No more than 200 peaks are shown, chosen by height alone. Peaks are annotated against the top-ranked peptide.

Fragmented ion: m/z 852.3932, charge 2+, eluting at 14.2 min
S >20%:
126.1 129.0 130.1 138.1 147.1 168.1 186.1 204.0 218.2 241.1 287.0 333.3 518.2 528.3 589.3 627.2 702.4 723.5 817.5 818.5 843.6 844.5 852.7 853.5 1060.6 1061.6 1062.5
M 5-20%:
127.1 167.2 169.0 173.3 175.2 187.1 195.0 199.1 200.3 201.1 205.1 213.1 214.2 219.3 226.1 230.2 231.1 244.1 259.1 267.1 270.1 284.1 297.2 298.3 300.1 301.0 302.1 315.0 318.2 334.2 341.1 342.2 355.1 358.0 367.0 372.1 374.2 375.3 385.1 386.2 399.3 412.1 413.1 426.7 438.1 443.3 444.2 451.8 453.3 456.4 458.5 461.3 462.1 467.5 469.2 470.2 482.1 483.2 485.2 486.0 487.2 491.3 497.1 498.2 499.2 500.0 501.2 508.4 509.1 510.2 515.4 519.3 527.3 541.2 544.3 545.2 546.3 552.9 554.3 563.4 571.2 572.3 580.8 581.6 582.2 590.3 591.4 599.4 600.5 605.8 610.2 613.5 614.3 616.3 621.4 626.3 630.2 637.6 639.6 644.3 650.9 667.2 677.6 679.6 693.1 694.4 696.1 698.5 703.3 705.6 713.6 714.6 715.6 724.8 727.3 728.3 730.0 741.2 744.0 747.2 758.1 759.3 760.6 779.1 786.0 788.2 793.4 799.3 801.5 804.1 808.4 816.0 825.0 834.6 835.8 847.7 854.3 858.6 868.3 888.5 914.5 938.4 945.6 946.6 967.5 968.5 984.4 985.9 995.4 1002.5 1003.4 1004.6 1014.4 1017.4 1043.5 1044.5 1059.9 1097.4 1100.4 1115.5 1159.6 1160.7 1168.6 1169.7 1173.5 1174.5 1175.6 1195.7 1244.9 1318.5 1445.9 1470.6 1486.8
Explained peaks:
* 147.1 = y1 +K
* 218.2 = y2 +A
* 333.3 = y3 +D
* 461.3 = y4 +Q
* 518.2 = y5 +G
* 589.3 = y6 +A
* 702.4 = y7 +L
* 817.5 = y8 +D
* 945.6 = y9 +K
* 1060.6 = y10 +D
* 1159.6 = y11 +V
* 723.5 = y14++ +GDN
* 259.1 = b2 +EE
* 545.2 = b5 +GDN
* 644.3 = b6 +V
* 759.3 = b7 +D
* 1115.5 = b10 +KDL
* 129.0 = y1-H2O
* 501.2 = y5-NH3
* 799.3 = y8-H2O
* 1043.5 = y10-NH3
* 241.1 = b2-H2O
* 413.1 = b4-H2O
* 626.3 = b6-H2O
* 627.2 = b6-NH3
* 741.2 = b7-H2O
* 984.4 = b9-H2O
* 1168.6 = b11-H2O
* 231.1 = a2
* 616.3 = a6
* 843.6 = prec-H2O++
* 519.3 = y5 iso1
* 590.3 = y6 iso1
* 703.3 = y7 iso1
* 1061.6 = y10 iso1
* 1169.7 = b11-H2O iso1
Putative IDs: {"EEGDNVDKDLAGQDAK": 0.99}
PTMs: none
Chemical formula: C68H110N20O31
Theoretical neutral mass: 1702.7646 Da
Precursor mass error: +4.3 ppm
Explained intensity: 31%

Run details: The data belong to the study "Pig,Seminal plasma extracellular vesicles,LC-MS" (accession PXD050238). Sample origin: Sus scrofa domesticus. Conditions of this sample: strain: Yorkshire; material: seminal plasma extracellular vesicles; extract: ultracentrifugation-isolated vesicles, urea lysis, FASP trypsin digest. The proteins underwent trypsin digestion. Setup: Orbitrap Fusion, HCD. Fragment tolerance: 0.5 m/z.